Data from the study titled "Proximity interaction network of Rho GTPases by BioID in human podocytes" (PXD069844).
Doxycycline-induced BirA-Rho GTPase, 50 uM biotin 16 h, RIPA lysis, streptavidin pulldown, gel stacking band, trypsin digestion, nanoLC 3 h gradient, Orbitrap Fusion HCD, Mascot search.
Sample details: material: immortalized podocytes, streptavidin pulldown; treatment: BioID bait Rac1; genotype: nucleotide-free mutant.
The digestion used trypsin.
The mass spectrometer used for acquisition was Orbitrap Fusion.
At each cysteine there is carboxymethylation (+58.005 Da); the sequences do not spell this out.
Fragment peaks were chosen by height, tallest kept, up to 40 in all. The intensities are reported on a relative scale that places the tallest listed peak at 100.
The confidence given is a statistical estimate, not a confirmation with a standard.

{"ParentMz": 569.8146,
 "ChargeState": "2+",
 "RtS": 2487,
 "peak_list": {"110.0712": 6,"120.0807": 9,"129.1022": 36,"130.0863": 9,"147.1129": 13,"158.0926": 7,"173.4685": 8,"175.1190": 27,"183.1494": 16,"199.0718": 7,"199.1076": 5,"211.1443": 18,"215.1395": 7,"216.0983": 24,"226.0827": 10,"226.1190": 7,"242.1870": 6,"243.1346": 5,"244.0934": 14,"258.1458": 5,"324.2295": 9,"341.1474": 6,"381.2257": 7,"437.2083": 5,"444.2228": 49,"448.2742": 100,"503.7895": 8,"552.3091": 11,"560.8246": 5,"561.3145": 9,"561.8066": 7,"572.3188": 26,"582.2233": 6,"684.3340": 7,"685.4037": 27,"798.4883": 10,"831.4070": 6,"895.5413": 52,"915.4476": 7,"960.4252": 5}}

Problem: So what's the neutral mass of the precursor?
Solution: From (m/z − 1.00728) × 2 we get 1137.615 Da.

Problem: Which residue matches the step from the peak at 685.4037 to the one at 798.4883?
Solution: The gap amounts to 113.0846; the matching residue is leucine or isoleucine (L/I) at residue mass 113.0841.

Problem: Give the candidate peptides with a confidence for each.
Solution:
* NEPLLKPGDR	very strong, 99%

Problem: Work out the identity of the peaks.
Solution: y1-NH3+ (158.0926), y1+ (175.1190), int. PL-CO (183.1494), int. PL (211.1443), a2+ (216.0983), b2-H2O+ (226.0827), int. LK (242.1870), b2+ (244.0934), int. PLL (324.2295), b3+ (341.1474), b4-NH3+ (437.2083), y4+ (444.2228), y8++ (448.2742), y9-H2O++ (503.7895), y5+ (572.3188), y6+ (685.4037), y7+ (798.4883), y8+ (895.5413)

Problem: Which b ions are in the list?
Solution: b2 and b3.